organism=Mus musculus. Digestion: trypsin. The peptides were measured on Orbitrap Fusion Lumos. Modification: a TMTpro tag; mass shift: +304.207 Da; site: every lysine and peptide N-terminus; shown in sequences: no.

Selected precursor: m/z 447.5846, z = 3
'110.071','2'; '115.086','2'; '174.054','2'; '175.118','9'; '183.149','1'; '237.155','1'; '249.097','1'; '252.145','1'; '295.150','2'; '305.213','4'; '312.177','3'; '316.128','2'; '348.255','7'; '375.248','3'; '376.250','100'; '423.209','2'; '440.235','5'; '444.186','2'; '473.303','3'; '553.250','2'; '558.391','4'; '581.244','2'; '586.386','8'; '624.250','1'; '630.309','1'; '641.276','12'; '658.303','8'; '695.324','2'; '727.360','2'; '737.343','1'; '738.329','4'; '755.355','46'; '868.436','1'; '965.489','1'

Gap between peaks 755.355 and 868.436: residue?
For a gap of 113.081, the match is leucine or isoleucine (L/I), with residue mass 113.084.

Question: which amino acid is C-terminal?
R (arginine).

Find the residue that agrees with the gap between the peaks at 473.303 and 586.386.
The separation is 113.083, consistent with leucine or isoleucine (L/I) at residue mass 113.084.

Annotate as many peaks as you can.
y1 = 175.12, y2 = 312.18, y3 = 440.24, y4 = 658.30, y5 = 755.36, y6 = 868.44, y7 = 965.49, b1 = 376.25, b2 = 473.30, b3 = 586.39, y2-17 = 295.15, y3-17 = 423.21, y4-17 = 641.28, y5-17 = 738.33, a1 = 348.26, a3 = 558.39, internal PW(+31.99) = 316.13, internal PW(+31.99)Q = 444.19, internal PW(+31.99)QH = 581.24, immonium H = 110.07, intact tag = 305.21

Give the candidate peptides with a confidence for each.
1. APLPW(+31.99)QHR - fairly high, 90%

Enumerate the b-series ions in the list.
b1, b2 and b3.

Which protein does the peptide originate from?
Basement membrane-specific heparan sulfate proteoglycan core protein (Hspg2, Q05793), residues 2571 to 2578.